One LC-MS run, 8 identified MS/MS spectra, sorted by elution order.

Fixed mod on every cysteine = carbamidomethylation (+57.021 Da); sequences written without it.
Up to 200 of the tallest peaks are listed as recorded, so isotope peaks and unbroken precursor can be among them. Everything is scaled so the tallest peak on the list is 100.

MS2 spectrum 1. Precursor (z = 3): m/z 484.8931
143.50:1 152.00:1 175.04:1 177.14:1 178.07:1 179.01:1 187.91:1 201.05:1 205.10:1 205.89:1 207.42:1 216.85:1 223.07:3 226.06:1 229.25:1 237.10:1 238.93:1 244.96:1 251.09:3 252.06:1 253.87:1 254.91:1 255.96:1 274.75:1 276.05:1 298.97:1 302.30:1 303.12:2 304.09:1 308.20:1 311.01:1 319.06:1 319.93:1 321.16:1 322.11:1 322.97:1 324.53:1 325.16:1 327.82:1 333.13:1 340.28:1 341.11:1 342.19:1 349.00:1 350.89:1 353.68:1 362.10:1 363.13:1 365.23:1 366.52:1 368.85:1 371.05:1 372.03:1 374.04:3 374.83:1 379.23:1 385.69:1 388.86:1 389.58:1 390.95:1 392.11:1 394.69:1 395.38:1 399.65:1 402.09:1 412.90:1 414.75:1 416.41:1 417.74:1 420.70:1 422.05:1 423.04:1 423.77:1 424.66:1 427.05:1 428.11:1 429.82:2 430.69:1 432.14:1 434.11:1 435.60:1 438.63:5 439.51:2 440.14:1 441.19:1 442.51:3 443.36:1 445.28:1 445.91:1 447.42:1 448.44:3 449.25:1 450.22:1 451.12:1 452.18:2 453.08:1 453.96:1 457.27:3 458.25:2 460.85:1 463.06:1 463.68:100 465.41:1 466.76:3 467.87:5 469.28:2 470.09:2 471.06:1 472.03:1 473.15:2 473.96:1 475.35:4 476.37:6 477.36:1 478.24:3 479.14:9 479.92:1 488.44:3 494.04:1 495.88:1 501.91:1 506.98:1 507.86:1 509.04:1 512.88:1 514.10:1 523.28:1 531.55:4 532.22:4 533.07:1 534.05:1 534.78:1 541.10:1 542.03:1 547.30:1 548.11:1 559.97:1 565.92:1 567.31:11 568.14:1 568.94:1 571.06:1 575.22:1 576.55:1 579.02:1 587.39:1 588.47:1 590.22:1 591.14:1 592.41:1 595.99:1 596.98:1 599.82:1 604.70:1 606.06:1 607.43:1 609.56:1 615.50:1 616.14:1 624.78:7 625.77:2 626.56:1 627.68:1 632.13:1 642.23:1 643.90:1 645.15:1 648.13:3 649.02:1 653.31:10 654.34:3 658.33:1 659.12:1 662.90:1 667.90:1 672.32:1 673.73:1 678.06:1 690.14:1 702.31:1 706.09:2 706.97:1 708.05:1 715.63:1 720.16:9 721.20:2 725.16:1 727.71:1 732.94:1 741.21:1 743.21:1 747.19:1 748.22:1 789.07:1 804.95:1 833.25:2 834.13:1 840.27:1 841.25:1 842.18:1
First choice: M[+15.9949]GDASVEVTDEKR - very high, 99%
Modified residues: oxidation on M1; Chemical formula: C57H97N17O25S; Backbone bonds with an ion: 5 of 12; Measured neutral mass: 1451.657 Da
Peak assignments: y7++ (438.63); y8++ (488.44); y10++ (567.31); y11++ (624.78); y12++ (653.31); b5+ (478.24); parent-H2O+++ (479.14)

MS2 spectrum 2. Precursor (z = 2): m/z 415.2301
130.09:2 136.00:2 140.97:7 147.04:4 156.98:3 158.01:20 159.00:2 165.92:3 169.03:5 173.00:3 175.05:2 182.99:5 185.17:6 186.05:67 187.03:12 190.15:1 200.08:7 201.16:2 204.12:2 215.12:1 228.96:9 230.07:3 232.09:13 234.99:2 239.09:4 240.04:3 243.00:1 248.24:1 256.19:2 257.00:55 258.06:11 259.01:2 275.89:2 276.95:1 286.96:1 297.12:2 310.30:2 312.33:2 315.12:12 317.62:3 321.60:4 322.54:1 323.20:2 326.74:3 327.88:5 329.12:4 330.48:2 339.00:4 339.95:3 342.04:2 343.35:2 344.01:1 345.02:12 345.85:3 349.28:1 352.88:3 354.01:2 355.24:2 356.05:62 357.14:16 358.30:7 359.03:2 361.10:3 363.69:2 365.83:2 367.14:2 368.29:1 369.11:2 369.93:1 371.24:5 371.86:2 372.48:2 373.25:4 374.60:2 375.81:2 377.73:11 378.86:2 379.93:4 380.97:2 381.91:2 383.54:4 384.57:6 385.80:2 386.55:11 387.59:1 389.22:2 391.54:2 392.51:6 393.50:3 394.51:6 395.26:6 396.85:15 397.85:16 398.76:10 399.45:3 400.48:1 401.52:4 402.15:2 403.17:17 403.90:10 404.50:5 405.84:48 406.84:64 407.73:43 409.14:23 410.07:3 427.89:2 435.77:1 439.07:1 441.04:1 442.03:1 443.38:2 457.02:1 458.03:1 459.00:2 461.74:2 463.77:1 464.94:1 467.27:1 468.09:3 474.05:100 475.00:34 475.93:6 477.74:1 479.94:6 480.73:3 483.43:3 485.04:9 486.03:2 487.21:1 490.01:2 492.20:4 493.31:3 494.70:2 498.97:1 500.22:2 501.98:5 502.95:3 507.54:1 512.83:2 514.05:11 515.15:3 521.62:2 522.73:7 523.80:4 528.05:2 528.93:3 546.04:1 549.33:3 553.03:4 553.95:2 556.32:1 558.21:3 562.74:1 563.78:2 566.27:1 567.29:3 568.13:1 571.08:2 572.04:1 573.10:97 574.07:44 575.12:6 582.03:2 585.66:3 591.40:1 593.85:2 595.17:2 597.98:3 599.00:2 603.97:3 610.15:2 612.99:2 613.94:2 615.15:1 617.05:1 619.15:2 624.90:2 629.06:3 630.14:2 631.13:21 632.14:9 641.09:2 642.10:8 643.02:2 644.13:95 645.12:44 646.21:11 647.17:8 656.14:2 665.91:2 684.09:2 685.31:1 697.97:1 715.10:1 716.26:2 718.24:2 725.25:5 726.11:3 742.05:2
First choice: NAAVELGR - very high, 99%
Modified residues: none; Chemical formula: C34H60N12O12; Backbone bonds with an ion: 5 of 7; Measured neutral mass: 828.446 Da
Peak assignments: y2+ (232.09); y3+ (345.02); y4+ (474.05); y5+ (573.10); y6+ (644.13); b2+ (186.05); b3+ (257.00); b4+ (356.05); b5+ (485.04); a3+ (228.96); a2+ or y1-NH3+ (158.01); parent-H2O++ (405.84); b4+ isotope (357.14); y4+ isotope (475.00); b5+ isotope (486.03); y5+ isotope (574.07); y6+ isotope (645.12)

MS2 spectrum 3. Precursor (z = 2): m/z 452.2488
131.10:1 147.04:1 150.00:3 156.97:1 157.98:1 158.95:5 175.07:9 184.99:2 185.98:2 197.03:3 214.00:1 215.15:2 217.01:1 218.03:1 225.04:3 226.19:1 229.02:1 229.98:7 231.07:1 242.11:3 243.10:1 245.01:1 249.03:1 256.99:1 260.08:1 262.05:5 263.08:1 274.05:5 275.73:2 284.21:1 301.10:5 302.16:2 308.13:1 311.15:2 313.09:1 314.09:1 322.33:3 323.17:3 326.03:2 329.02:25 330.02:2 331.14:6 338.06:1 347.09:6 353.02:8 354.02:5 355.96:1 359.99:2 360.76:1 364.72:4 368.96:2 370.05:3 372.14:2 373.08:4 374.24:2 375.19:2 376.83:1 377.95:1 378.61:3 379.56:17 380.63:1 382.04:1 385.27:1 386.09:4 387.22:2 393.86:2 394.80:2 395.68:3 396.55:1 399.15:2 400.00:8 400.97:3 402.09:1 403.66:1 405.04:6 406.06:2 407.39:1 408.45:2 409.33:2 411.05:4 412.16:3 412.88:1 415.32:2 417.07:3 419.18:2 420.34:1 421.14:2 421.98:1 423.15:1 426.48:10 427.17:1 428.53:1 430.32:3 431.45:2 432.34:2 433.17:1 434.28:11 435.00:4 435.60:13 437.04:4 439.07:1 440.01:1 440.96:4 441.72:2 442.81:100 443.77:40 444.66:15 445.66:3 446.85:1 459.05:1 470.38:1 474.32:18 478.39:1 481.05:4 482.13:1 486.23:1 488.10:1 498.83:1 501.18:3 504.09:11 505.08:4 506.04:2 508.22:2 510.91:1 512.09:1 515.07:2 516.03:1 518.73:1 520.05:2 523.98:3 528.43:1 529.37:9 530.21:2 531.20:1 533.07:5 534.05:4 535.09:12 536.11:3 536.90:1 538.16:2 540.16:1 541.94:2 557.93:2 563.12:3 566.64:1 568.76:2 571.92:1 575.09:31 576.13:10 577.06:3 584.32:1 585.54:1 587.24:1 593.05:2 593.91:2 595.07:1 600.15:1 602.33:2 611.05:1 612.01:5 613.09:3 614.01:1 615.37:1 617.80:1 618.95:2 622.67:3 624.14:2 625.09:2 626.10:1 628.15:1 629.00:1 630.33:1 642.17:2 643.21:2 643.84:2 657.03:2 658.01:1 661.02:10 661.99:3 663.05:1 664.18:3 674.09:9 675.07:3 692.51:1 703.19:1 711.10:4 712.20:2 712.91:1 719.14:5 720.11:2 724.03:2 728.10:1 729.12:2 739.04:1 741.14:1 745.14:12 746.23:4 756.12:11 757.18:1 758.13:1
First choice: SAAVAEISR - very high, 99%
Modified residues: none; Chemical formula: C37H66N12O14; Backbone bonds with an ion: 6 of 8; Measured neutral mass: 902.483 Da
Peak assignments: y1+ (175.07); y2+ (262.05); y4+ (504.09); y5+ (575.09); y6+ (674.09); y7+ (745.14); b2+ (158.95); b3+ (229.98); b4+ (329.02); b5+ (400.00); b7+ (642.17); b8+ (729.12); parent-H2O++ (442.81); b5+ isotope (400.97); y4+ isotope (505.08); y5+ isotope (576.13); y6+ isotope (675.07); y7+ isotope (746.23)

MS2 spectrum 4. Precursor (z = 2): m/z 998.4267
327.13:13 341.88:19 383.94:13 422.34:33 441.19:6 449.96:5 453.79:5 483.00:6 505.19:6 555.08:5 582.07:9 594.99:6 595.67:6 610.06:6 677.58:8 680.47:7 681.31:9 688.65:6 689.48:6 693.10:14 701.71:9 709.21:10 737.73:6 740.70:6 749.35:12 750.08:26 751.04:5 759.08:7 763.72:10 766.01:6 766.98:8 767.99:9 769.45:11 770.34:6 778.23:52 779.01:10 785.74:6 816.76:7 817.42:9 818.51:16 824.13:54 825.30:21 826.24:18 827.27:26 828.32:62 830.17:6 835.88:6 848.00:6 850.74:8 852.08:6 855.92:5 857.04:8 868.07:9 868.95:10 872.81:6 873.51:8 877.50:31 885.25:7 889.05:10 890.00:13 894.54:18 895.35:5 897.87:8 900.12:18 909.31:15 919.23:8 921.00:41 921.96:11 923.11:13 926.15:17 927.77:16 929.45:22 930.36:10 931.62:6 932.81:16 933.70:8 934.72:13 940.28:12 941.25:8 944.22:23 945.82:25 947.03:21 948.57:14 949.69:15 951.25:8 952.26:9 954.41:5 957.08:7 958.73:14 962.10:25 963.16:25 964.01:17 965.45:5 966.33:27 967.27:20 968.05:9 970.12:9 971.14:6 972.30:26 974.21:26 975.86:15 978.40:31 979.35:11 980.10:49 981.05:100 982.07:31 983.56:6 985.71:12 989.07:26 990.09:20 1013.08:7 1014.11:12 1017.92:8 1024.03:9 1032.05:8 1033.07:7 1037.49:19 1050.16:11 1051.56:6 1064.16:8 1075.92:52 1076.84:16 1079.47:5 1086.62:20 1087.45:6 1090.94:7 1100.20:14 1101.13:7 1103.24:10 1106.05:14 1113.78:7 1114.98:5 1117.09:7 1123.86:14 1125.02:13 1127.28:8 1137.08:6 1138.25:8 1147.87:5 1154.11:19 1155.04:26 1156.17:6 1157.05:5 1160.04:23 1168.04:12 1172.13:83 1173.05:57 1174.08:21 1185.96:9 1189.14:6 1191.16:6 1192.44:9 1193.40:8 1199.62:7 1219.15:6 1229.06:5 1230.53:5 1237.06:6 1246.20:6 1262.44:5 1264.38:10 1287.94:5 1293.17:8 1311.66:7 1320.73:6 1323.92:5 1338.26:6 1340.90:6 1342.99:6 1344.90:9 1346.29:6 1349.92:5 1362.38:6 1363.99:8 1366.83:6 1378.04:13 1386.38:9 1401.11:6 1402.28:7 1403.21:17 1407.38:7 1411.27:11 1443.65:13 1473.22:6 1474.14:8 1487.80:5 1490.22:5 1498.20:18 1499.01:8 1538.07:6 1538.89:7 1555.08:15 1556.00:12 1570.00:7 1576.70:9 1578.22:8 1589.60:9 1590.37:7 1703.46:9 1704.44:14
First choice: LEVVGPGGDPEGGHGDDDHH - very high, 99%
Modified residues: none; Chemical formula: C82H118N26O33; Backbone bonds with an ion: 10 of 19; Measured neutral mass: 1994.839 Da
Peak assignments: y8+ (889.05); y11+ (1172.13); y15+ (1498.20); y16++ (778.23); y17++ (828.32); y18++ (877.50); b3+ (341.88); b4+ (441.19); b6+ (594.99); b8+ (709.21); b9+ (824.13); b11+ (1050.16); b18+ (1703.46); b10+ or b19++ (921.00); parent-H2O++ (989.07); b9+ isotope (825.30); y11+ isotope (1173.05); y15+ isotope (1499.01)

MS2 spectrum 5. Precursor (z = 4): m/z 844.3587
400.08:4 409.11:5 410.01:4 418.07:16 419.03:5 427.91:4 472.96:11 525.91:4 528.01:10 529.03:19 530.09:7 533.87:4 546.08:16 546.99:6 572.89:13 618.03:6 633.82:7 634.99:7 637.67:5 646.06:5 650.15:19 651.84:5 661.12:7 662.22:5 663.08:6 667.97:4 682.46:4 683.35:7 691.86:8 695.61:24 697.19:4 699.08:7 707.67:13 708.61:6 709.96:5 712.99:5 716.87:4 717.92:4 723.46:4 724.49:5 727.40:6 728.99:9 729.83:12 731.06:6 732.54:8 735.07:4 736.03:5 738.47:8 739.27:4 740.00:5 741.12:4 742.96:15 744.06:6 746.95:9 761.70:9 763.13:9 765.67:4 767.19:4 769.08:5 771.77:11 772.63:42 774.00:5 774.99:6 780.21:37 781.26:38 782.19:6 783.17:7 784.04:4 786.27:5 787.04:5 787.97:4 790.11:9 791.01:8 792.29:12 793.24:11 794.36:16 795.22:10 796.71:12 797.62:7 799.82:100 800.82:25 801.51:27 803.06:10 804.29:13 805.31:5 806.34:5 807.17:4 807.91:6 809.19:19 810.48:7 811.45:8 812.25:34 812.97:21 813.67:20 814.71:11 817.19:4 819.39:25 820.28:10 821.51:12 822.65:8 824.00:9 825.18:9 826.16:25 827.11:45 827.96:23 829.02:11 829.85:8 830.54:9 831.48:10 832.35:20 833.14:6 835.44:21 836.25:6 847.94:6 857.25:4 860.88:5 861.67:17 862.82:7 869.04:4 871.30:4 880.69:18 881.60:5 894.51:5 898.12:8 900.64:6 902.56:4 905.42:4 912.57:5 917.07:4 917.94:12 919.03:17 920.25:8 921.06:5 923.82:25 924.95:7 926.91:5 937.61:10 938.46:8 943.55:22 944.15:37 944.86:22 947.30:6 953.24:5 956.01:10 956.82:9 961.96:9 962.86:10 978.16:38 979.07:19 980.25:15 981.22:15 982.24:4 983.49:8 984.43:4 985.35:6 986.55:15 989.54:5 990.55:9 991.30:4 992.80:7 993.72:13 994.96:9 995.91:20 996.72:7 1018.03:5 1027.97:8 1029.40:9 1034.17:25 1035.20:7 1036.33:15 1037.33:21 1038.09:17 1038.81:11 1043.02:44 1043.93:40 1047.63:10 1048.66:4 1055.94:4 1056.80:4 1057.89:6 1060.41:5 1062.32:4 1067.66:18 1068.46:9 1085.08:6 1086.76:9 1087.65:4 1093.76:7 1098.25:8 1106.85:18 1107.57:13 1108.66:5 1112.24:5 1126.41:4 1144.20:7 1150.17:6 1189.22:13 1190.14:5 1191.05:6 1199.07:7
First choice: [+42.0106]-MDTTDEKDPNISGQKEEDHQDEEDQPSSK - very high, 99%
Modified residues: acetylation on the N-terminus; Chemical formula: C134H208N38O62S; Backbone bonds with an ion: 6 of 28; Measured neutral mass: 3373.406 Da
Peak assignments: y4+ (418.07); y13++ (772.63); y17++ (993.72); y21+++ (799.82); b8+ (978.16); b20+++ (781.26); b24+++ (944.15); y4+ isotope (419.03); b8+ isotope (979.07)

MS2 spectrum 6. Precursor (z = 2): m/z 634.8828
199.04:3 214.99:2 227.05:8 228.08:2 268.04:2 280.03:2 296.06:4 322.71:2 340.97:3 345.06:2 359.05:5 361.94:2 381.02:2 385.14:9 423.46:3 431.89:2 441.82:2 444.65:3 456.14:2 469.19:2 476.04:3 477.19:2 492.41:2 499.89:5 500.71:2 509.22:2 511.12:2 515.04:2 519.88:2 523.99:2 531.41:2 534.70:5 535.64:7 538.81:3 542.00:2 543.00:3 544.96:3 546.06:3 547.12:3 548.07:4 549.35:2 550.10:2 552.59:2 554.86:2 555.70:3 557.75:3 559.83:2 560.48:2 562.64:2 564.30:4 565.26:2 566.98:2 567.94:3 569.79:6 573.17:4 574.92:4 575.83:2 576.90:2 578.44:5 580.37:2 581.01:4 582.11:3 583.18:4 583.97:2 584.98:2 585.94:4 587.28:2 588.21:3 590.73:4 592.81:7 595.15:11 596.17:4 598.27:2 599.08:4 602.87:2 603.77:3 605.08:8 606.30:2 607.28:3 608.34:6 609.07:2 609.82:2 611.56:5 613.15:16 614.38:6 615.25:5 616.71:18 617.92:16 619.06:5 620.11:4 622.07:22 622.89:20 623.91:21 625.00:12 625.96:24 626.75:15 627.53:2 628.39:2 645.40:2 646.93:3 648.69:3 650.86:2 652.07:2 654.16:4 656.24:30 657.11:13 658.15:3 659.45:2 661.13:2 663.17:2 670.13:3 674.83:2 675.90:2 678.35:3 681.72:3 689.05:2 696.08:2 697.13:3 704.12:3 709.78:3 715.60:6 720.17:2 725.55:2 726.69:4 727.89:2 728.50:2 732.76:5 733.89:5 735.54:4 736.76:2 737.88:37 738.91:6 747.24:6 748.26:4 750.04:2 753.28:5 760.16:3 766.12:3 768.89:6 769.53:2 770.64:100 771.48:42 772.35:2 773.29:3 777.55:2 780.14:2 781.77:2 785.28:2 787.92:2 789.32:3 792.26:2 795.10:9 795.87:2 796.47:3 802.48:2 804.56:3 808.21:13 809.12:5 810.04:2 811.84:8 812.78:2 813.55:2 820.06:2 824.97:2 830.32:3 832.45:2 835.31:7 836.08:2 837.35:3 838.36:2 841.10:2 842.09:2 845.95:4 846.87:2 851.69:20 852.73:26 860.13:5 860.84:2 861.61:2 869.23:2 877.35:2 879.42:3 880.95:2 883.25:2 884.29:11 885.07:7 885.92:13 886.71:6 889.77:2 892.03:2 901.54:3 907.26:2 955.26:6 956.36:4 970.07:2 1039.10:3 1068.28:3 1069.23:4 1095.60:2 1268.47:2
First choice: VTIADLPSILAR - high, 90%
Modified residues: none; Chemical formula: C57H101N15O17; Backbone bonds with an ion: 3 of 11; Measured neutral mass: 1267.751 Da
Peak assignments: y3+ (359.05); y6+ (656.24); y8+ (884.29); b4+ (385.14); b6+ (613.15); b3-H2O+ (296.06); b6-H2O+ (595.15); parent-H2O++ (625.96); b6-H2O+ isotope (596.17); y6+ isotope (657.11)

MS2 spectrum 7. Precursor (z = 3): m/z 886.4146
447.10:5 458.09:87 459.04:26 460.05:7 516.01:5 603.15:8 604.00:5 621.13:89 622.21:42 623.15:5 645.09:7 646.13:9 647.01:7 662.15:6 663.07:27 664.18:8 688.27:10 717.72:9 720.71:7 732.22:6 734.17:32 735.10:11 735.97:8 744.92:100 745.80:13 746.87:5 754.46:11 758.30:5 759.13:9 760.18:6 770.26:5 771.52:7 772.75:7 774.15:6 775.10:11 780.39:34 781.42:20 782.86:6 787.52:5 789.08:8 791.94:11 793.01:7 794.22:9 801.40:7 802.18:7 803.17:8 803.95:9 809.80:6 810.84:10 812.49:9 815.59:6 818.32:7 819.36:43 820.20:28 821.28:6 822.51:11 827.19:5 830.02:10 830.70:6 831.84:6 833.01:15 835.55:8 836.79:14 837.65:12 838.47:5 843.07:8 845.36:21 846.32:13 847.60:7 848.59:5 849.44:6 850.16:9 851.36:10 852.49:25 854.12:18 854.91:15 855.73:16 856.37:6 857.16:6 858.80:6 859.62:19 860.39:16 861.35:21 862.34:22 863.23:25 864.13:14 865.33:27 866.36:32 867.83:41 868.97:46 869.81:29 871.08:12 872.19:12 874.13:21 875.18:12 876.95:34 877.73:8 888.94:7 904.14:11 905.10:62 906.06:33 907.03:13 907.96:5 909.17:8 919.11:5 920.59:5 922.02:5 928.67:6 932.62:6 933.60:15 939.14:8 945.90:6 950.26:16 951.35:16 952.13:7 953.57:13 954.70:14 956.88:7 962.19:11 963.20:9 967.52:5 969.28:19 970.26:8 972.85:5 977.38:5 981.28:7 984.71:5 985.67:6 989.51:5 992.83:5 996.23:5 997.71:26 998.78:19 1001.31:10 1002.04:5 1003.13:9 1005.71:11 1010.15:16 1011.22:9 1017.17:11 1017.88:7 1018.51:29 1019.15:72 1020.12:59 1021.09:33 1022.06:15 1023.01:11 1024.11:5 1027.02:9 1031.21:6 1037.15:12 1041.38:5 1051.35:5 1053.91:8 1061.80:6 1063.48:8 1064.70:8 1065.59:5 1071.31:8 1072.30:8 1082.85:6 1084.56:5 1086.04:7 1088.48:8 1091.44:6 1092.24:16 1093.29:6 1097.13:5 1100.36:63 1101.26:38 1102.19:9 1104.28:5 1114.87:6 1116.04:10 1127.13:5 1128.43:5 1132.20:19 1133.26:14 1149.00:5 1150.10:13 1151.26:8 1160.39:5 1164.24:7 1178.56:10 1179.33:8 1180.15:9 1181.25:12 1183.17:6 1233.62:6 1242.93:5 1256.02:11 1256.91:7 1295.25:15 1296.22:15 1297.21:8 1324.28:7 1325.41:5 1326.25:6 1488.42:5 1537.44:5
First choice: GDQTNFEIDPSFGVEASELYPDVK - high, 90%
Modified residues: none; Chemical formula: C118H173N27O43; Backbone bonds with an ion: 10 of 23; Measured neutral mass: 2656.222 Da
Peak assignments: y4+ (458.09); y5+ (621.13); y6+ (734.17); y7+ (863.23); y8+ (950.26); y15++ (819.36); y16++ (876.95); y18++ (997.71); y19++ (1071.31); b5+ (516.01); b6+ (663.07); b8+ (905.10); b16++ (854.12); b18++ (962.19); b19++ (1019.15); b20++ (1100.36); b23++ (1256.02); b7-NH3+ (775.10); y4+ isotope (459.04); y5+ isotope (622.21); b6+ isotope (664.18); y6+ isotope (735.10); y7+ isotope (864.13); b8+ isotope (906.06)

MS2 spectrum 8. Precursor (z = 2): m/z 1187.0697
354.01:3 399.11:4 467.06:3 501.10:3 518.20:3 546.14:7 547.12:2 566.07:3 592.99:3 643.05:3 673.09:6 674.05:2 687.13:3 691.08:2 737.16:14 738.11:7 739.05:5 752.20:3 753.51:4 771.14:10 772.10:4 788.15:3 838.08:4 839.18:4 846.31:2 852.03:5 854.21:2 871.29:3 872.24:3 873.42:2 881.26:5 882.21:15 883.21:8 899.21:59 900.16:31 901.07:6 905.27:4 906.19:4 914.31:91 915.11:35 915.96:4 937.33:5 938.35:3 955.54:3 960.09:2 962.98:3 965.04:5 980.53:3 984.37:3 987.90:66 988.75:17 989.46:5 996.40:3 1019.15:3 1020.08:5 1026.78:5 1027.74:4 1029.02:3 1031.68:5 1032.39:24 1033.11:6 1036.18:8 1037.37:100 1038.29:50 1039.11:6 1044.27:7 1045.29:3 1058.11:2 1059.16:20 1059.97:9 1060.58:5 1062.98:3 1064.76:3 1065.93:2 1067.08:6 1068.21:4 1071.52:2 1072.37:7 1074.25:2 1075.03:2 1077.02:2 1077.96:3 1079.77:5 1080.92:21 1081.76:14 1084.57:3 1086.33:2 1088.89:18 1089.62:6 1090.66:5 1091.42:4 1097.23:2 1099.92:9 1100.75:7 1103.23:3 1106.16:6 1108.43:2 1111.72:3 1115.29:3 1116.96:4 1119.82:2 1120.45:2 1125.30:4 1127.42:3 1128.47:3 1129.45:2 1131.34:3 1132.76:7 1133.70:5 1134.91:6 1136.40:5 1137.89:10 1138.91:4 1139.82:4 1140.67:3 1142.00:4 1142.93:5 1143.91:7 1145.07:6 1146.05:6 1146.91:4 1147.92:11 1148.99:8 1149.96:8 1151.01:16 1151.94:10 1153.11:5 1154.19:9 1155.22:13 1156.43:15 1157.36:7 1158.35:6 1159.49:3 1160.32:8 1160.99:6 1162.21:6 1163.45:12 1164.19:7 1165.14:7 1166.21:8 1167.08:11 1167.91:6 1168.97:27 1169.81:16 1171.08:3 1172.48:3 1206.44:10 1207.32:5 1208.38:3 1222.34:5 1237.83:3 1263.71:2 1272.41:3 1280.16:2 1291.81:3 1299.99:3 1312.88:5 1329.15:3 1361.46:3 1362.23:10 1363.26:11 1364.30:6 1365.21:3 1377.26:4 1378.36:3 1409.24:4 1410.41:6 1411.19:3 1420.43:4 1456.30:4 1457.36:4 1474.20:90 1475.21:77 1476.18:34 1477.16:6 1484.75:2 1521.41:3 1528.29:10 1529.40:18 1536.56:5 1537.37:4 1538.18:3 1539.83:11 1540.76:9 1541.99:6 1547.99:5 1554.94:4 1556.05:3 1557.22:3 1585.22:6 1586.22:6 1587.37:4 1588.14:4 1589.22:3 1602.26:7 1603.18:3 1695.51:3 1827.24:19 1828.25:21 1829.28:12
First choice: LVWFPGAQPPEWLDGSM[+15.9949]VGDR - high, 90%
Modified residues: oxidation on M17; Chemical formula: C109H157N27O31S; Backbone bonds with an ion: 7 of 20; Measured neutral mass: 2372.125 Da
Peak assignments: y7+ (737.16); y13+ (1474.20); y17++ (914.31); y18++ (987.90); y19++ (1080.92); b3+ (399.11); b4+ (546.14); b7+ (771.14); b8+ (899.21); b9+ (996.40); b8-H2O+ (881.26); b8-NH3+ (882.21); a4+ (518.20); a8+ (871.29); b4+ isotope (547.12); y7+ isotope (738.11); b7+ isotope (772.10); b8-NH3+ isotope (883.21); b8+ isotope (900.16); y13+ isotope (1475.21)

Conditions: Proteolytic enzyme: trypsin. Fragmentation used: CID. Fragment m/z values are accurate only to about 0.5.